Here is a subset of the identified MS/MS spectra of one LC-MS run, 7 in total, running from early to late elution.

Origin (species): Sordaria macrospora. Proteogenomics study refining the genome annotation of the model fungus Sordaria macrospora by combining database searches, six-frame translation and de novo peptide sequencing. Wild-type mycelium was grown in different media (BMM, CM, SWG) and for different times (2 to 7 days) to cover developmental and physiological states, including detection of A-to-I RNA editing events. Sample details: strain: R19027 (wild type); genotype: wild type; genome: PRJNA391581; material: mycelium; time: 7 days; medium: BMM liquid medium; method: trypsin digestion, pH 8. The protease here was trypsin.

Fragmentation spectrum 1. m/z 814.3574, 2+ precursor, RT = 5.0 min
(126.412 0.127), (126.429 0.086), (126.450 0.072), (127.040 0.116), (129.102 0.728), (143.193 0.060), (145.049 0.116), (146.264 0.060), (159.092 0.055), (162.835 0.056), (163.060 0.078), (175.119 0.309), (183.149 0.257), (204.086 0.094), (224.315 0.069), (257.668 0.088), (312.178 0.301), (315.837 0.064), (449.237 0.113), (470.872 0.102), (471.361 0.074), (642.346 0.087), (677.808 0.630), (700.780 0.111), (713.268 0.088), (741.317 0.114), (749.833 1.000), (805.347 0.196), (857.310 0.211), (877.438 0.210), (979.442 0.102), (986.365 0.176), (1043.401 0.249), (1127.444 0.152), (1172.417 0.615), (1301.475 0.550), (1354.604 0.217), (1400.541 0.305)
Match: KVVEWC(gsh)EHHR, probability 0.85
Precursor error: -1.8 ppm
Bond coverage: 7 of 9
Neutral mass: 1626.700 Da
Matched peaks:
* 175.119 = y_1 +R
* 312.178 = y_2 +H
* 449.237 = y_3 +H
* 986.365 = y_5 +C(gsh)E
* 1172.417 = y_6 +W
* 1301.475 = y_7 +E
* 1400.541 = y_8 +V
* 700.780 = y_8++
* 741.317 = y_9-H2O++
* 805.347 = prec-H2O++
* 159.092 = imm. W

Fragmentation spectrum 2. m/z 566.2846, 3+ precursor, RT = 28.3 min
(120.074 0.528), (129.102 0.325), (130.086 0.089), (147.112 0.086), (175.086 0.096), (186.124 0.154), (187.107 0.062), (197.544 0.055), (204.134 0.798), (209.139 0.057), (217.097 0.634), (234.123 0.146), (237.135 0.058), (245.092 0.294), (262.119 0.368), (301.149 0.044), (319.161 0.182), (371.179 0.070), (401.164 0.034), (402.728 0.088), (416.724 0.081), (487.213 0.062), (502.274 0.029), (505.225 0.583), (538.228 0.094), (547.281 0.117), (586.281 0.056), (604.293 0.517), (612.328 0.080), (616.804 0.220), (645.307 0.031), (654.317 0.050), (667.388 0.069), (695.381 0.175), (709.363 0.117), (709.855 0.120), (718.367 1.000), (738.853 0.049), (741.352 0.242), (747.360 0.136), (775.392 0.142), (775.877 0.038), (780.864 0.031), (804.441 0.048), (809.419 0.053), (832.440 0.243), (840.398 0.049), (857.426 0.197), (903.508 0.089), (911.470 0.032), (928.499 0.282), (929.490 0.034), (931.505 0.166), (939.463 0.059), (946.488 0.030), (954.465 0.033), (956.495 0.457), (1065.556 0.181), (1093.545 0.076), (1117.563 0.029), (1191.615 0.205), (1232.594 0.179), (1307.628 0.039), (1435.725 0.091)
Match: FNPDRLNVHVGEDGK, probability 0.99
Precursor error: -0.5 ppm
Bond coverage: 11 of 14
Neutral mass: 1695.832 Da
Matched peaks:
* 147.112 = y_1 +K
* 204.134 = y_2 +G
* 319.161 = y_3 +D
* 505.225 = y_5 +GE
* 604.293 = y_6 +V
* 741.352 = y_7 +H
* 371.179 = y_7++
* 954.465 = y_9 +NV
* 612.328 = y_11++ +RL
* 1435.725 = y_13 +PD
* 718.367 = y_13++
* 775.392 = y_14++ +N
* 262.119 = b_2 +FN
* 857.426 = b_7
* 956.495 = b_8 +V
* 1093.545 = b_9 +H
* 547.281 = b_9++
* 747.360 = b_13++
* 775.877 = b_14++ +G
* 129.102 = y_1-H2O
* 130.086 = y_1-NH3
* 186.124 = y_2-H2O
* 187.107 = y_2-NH3
* 301.149 = y_3-H2O
* 487.213 = y_5-H2O
* 586.281 = y_6-H2O
* 709.363 = y_13-H2O++
* 709.855 = y_13-NH3++
* 245.092 = b_2-NH3
* 840.398 = b_7-NH3
* 939.463 = b_8-NH3
* 738.853 = b_13-NH3++
* 234.123 = a_2
* 928.499 = a_8
* 1065.556 = a_9
* 209.139 = int VH-CO
* 237.135 = int VH
* 401.164 = int VGED
* 695.381 = int PDRLNV

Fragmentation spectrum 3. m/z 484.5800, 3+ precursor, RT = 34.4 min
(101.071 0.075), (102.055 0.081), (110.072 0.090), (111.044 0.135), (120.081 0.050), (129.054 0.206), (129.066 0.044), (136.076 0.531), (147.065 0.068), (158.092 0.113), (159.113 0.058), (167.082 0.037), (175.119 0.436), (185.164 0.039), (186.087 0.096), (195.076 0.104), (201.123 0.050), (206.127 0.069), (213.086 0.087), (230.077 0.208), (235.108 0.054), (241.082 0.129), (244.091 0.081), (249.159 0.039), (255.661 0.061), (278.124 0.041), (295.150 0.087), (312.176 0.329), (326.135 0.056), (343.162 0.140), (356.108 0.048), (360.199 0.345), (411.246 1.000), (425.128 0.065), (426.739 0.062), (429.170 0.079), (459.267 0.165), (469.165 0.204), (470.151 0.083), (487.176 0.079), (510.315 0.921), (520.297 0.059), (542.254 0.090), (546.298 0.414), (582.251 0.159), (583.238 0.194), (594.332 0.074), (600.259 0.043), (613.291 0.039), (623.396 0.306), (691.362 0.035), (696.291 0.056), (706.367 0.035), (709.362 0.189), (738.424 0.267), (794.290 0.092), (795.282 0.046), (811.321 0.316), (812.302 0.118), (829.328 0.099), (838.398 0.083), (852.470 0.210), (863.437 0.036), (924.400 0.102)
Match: QEDNLNDLVVHR, probability 0.99
Precursor error: +1.2 ppm
Bond coverage: 8 of 11
Neutral mass: 1450.718 Da
Matched peaks:
* 175.119 = y_1 +R
* 312.176 = y_2 +H
* 411.246 = y_3 +V
* 206.127 = y_3++
* 510.315 = y_4 +V
* 255.661 = y_4++
* 623.396 = y_5 +L
* 738.424 = y_6 +D
* 852.470 = y_7 +N
* 426.739 = y_7++
* 487.176 = b_4
* 600.259 = b_5 +L
* 829.328 = b_7 +ND
* 158.092 = y_1-NH3
* 295.150 = y_2-NH3
* 241.082 = b_2-NH3
* 356.108 = b_3-NH3
* 469.165 = b_4-H2O
* 470.151 = b_4-NH3
* 582.251 = b_5-H2O
* 583.238 = b_5-NH3
* 696.291 = b_6-H2O
* 811.321 = b_7-H2O
* 812.302 = b_7-NH3
* 924.400 = b_8-H2O
* 101.071 = a_1
* 230.077 = int DN
* 343.162 = int DNL
* 102.055 = imm. E
* 110.072 = imm. H

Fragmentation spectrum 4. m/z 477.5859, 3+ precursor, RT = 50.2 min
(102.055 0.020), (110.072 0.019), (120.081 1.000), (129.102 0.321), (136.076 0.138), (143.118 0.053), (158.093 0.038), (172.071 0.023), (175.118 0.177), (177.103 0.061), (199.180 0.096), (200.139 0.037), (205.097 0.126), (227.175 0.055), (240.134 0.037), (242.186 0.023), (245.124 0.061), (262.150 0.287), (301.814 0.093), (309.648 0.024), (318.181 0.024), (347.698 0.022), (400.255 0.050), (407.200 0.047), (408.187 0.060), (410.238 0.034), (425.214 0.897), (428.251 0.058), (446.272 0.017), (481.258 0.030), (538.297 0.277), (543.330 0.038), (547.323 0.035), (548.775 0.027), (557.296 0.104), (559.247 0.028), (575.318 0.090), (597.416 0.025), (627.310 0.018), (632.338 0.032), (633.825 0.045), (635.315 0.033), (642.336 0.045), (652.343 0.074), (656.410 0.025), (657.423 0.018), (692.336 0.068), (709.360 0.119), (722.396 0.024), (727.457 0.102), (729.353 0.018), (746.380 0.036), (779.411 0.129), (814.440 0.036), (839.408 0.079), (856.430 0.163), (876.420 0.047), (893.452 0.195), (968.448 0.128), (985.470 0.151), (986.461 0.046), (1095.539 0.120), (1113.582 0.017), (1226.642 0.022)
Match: FGLKEFGNIYSR, probability 0.99
Precursor error: +0.3 ppm
Bond coverage: 11 of 11
Neutral mass: 1429.736 Da
Matched peaks:
* 175.118 = y_1 +R
* 262.150 = y_2 +S
* 425.214 = y_3 +Y
* 538.297 = y_4 +I
* 652.343 = y_5 +N
* 709.360 = y_6 +G
* 856.430 = y_7 +F
* 985.470 = y_8 +E
* 1113.582 = y_9 +K
* 1226.642 = y_10 +L
* 642.336 = y_11++ +G
* 205.097 = b_2 +FG
* 318.181 = b_3 +L
* 446.272 = b_4 +K
* 575.318 = b_5 +E
* 722.396 = b_6 +F
* 779.411 = b_7 +G
* 893.452 = b_8 +N
* 158.093 = y_1-NH3
* 245.124 = y_2-NH3
* 407.200 = y_3-H2O
* 408.187 = y_3-NH3
* 635.315 = y_5-NH3
* 692.336 = y_6-NH3
* 839.408 = y_7-NH3
* 968.448 = y_8-NH3
* 548.775 = y_9-NH3++
* 633.825 = y_11-NH3++
* 876.420 = b_8-NH3
* 177.103 = a_2
* 547.323 = a_5
* 172.071 = int GN
* 242.186 = int LK
* 428.251 = int GLKE
* 102.055 = imm. E
* 120.081 = imm. F
* 136.076 = imm. Y

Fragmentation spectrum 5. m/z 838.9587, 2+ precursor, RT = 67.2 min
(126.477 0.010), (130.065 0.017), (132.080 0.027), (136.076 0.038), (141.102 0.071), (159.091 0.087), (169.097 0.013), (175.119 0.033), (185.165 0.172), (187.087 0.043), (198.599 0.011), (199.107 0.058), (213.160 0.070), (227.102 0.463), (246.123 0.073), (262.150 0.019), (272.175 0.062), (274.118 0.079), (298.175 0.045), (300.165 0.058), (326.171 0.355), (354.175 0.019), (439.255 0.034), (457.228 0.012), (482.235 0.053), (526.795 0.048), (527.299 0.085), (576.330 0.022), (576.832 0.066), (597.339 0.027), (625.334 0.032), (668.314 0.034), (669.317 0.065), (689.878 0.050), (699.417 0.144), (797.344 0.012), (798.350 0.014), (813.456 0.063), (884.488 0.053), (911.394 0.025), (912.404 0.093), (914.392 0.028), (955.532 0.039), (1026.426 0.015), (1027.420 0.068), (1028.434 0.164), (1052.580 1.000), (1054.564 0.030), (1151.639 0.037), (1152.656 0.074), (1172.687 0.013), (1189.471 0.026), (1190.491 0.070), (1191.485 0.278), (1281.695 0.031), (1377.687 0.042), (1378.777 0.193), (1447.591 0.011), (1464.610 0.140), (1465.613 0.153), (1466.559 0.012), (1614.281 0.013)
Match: LWPEVPAANPALTAAR, probability 0.99
Precursor error: -1.0 ppm
Bond coverage: 7 of 15
Neutral mass: 1675.903 Da
Matched peaks:
* 175.119 = y_1 +R
* 699.417 = y_7
* 813.456 = y_8 +N
* 884.488 = y_9 +A
* 955.532 = y_10 +A
* 1052.580 = y_11 +P
* 526.795 = y_11++
* 1151.639 = y_12 +V
* 576.330 = y_12++
* 625.334 = b_5
* 272.175 = a_2
* 597.339 = a_5
* 326.171 = int PEV
* 354.175 = int PAAN
* 159.091 = imm. W

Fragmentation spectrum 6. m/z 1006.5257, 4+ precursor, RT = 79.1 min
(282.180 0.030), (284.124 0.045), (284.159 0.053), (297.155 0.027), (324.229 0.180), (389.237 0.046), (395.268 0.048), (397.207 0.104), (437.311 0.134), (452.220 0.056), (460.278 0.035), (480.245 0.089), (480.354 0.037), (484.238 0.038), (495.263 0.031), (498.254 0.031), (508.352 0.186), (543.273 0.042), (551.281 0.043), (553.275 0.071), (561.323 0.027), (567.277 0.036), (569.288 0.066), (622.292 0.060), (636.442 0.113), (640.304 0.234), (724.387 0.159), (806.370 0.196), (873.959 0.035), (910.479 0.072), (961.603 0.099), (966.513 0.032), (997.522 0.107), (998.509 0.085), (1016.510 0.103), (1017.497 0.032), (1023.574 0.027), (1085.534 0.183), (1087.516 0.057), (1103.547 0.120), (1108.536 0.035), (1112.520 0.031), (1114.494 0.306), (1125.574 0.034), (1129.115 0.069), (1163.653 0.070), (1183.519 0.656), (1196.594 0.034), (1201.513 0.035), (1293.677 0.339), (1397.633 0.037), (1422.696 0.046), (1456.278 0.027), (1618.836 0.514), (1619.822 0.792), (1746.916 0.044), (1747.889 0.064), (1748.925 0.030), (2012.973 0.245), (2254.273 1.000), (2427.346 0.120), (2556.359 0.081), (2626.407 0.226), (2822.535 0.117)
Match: ATAAHTSPS(ph)PISPVAETAPIILAKPVEPAQSSVYTALEK, probability 0.90
Precursor error: +2.1 ppm
Bond coverage: 20 of 38
Neutral mass: 4022.074 Da
Matched peaks:
* 389.237 = y_3 +LEK
* 460.278 = y_4 +A
* 561.323 = y_5 +T
* 724.387 = y_6 +Y
* 910.479 = y_8 +SV
* 997.522 = y_9 +S
* 1125.574 = y_10 +Q
* 1196.594 = y_11 +A
* 1293.677 = y_12 +P
* 1422.696 = y_13 +E
* 1618.836 = y_15 +PV
* 1746.916 = y_16 +K
* 873.959 = y_16++
* 2254.273 = y_21
* 2626.407 = y_25
* 2822.535 = y_27 +PV
* 452.220 = b_5
* 553.275 = b_6 +T
* 640.304 = b_7 +S
* 1114.494 = b_11
* 1201.513 = b_12 +S
* 1397.633 = b_14 +PV
* 1103.547 = b_22++
* 1108.536 = y_10-NH3
* 297.155 = b_4-H2O
* 622.292 = b_7-H2O
* 806.370 = b_9-H3PO4
* 1016.510 = b_11-H3PO4
* 1183.519 = b_12-H2O
* 282.180 = int API
* 284.159 = int SPV
* 397.207 = int PVAE
* 437.311 = int PIIL
* 498.254 = int PVAET
* 569.288 = int PVAETA
* 636.442 = int PIILAK

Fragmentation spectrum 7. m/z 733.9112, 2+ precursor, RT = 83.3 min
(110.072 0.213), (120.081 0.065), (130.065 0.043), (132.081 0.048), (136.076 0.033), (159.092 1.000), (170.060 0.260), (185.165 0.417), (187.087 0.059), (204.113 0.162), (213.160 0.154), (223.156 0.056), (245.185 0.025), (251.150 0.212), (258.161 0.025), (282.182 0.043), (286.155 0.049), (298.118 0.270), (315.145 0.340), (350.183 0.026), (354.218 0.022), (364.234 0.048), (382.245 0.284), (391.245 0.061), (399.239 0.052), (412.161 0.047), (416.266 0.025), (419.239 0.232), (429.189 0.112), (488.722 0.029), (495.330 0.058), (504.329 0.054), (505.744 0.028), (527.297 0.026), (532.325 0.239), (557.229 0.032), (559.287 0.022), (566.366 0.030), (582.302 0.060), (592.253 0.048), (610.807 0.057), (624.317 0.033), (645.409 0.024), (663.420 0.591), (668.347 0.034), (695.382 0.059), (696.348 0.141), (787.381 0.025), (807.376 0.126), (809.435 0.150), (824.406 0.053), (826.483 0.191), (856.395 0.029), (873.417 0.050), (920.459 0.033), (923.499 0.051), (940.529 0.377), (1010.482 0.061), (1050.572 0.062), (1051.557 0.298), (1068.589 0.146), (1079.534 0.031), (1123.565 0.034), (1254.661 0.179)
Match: LVWQNYPALHIL, probability 0.99
Precursor error: -0.2 ppm
Bond coverage: 9 of 11
Neutral mass: 1465.808 Da
Matched peaks:
* 245.185 = y_2 +IL
* 382.245 = y_3 +H
* 495.330 = y_4 +L
* 566.366 = y_5 +A
* 663.420 = y_6 +P
* 826.483 = y_7 +Y
* 940.529 = y_8 +N
* 1068.589 = y_9 +Q
* 1254.661 = y_10 +W
* 213.160 = b_2 +LV
* 399.239 = b_3 +W
* 527.297 = b_4 +Q
* 364.234 = y_3-H2O
* 923.499 = y_8-NH3
* 1051.557 = y_9-NH3
* 624.317 = b_5-NH3
* 787.381 = b_6-NH3
* 185.165 = a_2
* 223.156 = int LH-CO
* 251.150 = int LH
* 258.161 = int VW-CO
* 282.182 = int PAL
* 286.155 = int VW
* 315.145 = int WQ
* 419.239 = int PALH
* 429.189 = int WQN
* 532.325 = int PALHI
* 592.253 = int WQNY
* 110.072 = imm. H
* 136.076 = imm. Y
* 159.092 = imm. W